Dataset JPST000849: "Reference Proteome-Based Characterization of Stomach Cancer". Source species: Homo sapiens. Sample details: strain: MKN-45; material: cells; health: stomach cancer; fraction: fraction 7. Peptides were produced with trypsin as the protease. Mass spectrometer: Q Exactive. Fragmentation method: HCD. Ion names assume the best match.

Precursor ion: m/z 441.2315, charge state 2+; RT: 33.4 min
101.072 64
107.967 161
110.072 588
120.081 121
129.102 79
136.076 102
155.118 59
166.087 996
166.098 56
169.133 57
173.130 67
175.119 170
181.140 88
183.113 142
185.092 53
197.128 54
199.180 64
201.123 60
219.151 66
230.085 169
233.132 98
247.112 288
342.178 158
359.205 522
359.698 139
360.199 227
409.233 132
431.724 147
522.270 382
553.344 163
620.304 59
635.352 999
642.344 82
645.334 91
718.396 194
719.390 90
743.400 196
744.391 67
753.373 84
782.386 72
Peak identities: y(1) +R at 175.12 | y(3) +PS at 359.21 | y(4) +Y at 522.27 | y(5) +L at 635.35 | y(6) +M[+15.9949] at 782.39 | b(2) +VM[+15.9949] at 247.11 | b(3) +L at 360.20 | y(3)-NH3 at 342.18 | b(2)-CH4SO at 183.11 | prec-CH4SO^2+ at 409.23 | internal PS at 185.09 | Imm-Y at 136.08
Best candidate: VM[+15.9949]LYPSR
Probability: 0.99
Elemental formula: C39H64N10O11S; Theoretical neutral mass: 880.4477 Da; Error: +0.9 ppm; Share of listed intensity explained: 44%; Bonds covered: 5 of 6; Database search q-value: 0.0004; Organism: Homo sapiens; Neutral mass: 880.448 Da